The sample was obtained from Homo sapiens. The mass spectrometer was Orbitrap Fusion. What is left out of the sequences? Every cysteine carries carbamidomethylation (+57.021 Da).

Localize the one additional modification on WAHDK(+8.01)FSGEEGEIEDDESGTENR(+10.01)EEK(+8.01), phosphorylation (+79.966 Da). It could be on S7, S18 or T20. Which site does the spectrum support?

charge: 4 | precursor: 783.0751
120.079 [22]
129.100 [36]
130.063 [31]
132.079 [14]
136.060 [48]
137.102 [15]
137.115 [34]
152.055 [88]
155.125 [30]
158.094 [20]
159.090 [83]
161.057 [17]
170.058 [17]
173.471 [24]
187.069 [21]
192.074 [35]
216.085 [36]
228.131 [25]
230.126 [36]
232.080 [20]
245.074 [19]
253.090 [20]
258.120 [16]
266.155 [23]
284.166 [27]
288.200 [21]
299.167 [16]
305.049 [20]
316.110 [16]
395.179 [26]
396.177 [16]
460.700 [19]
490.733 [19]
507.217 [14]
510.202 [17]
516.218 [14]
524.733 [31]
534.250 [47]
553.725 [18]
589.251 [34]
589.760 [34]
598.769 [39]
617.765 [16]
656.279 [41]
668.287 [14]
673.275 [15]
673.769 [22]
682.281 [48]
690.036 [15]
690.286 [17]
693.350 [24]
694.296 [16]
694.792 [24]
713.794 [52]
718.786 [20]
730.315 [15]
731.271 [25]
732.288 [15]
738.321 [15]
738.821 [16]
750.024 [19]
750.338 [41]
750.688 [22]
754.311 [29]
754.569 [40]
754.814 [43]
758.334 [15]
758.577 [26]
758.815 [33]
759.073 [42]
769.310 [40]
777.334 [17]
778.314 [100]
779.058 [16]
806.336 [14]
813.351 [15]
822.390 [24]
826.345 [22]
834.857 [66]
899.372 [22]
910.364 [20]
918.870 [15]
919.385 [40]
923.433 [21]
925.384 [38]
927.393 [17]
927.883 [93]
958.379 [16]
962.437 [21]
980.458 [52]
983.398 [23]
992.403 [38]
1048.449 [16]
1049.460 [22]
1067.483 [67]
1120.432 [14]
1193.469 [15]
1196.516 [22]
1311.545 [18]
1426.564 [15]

The answer is S7, corresponding to WAHDK(+8.01)FS(+79.97)GEEGEIEDDESGTENR(+10.01)EEK(+8.01). The signal assigned to y13^2+ at 778.314, y16^2+ at 927.883 and y9 at 1067.483 is compatible with S7 and not with S18. The ions y13^2+ at 778.314, y16^2+ at 927.883 and y9 at 1067.483 fit S7 and not T20.

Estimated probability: 99%
Assigned peaks:
120.079	imm(F)
137.115	y1-H2O
155.125	y1
159.090	imm(W)
187.069	int GE
230.126	a2
245.074	int ED
253.090	int HD
258.120	b2
266.155	y2-H2O
284.166	y2
316.110	int GEE
395.179	b3
396.177	y3-NH3
490.733	y8^2+
510.202	b4
524.733	b9-H3PO4^2+
534.250	y9^2+
589.251	b10-H3PO4^2+
589.760	y10-H2O^2+
598.769	y10^2+
617.765	b11-H3PO4^2+
656.279	y11^2+
682.281	b12-H3PO4^2+
693.350	y5
713.794	y12^2+
718.786	y24^4+
731.271	b12^2+
738.821	b13-H3PO4^2+
758.577	p-H3PO4^4+
758.815	p-H3PO4^4+ iso1
759.073	p-H3PO4^4+ iso2
769.310	y13-H2O^2+
778.314	y13^2+
822.390	y6
826.345	y14-NH3^2+
834.857	y14^2+
899.372	y15^2+
918.870	y16-H2O^2+
919.385	y16-NH3^2+
923.433	y7
927.883	y16^2+
962.437	y8-H2O
980.458	y8
983.398	y17-H2O^2+
992.403	y17^2+
1048.449	b9-H3PO4
1049.460	y9-H2O
1067.483	y9
1193.469	y21-H3PO4^2+
1196.516	y10
1311.545	y11
1426.564	y12